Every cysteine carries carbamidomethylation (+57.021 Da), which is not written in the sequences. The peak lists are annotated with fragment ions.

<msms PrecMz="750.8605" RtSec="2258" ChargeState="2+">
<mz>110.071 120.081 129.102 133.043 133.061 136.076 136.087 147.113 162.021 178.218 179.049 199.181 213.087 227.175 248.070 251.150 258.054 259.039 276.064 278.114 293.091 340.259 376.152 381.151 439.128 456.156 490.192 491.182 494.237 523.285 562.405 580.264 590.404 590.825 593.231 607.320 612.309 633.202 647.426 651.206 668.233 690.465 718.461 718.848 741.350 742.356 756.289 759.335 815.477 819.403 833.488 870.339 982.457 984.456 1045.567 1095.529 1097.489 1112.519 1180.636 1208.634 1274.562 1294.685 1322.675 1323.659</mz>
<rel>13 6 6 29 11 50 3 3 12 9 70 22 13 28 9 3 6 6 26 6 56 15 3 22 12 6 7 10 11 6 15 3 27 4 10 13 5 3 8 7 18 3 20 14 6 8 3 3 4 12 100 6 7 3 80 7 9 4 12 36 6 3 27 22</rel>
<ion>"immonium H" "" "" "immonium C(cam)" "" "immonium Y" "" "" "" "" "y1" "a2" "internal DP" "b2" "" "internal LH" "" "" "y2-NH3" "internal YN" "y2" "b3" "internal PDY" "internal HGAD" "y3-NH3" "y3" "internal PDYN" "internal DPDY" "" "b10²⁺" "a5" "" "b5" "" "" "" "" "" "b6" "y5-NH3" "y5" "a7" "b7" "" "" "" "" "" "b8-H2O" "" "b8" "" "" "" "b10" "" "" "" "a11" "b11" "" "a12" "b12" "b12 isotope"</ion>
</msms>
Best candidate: LLLLHGADPDYNC [99%]
Modifications: only the fixed ones
Chemical formula: C66H101N17O21S
Monoisotopic mass: 1499.7079 Da
Precursor mass error: -0.9 ppm
Share of listed intensity explained: 79%
Cleavages seen: 9 of 12
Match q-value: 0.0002
Measured neutral mass: 1499.706 Da
Specificity: one end was not made by the enzyme
Order not shown by the fragments: L4-H5, P9-D10

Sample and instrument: Experimental condition: run type: standard; material: synthetic tryptic peptide pool. Acquisition: HCD on Orbitrap Fusion ETD. No biological sample was used; the peptides were synthesised.